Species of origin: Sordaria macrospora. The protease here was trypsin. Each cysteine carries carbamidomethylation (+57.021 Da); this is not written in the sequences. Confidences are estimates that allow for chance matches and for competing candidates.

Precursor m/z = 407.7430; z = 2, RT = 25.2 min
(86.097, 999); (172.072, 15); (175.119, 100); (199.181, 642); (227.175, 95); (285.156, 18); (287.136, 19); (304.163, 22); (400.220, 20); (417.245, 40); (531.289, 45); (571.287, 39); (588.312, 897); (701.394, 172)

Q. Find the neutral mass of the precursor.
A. 813.471 Da, i.e. (m/z − 1.00728) × 2.

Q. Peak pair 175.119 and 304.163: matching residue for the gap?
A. Taking the difference yields 129.044, in agreement with glutamate (E), residue mass 129.043.

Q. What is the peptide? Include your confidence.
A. LLGNLER 99%

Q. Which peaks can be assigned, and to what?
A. {"175.12": "y1", "304.16": "y2", "417.25": "y3", "531.29": "y4", "588.31": "y5", "701.39": "y6", "227.18": "b2", "287.14": "y2-NH3", "400.22": "y3-NH3", "571.29": "y5-NH3", "199.18": "a2", "172.07": "int. GN", "285.16": "int. LGN", "86.10": "immonium L/I"}

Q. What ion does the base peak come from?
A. At m/z 86.097 the ion is immonium L/I, which denotes the immonium ion of leucine or isoleucine.

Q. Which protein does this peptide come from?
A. Multiprotein-bridging factor 1 (SMACR_06575, A0A8S8ZZY7), residues 132 to 138.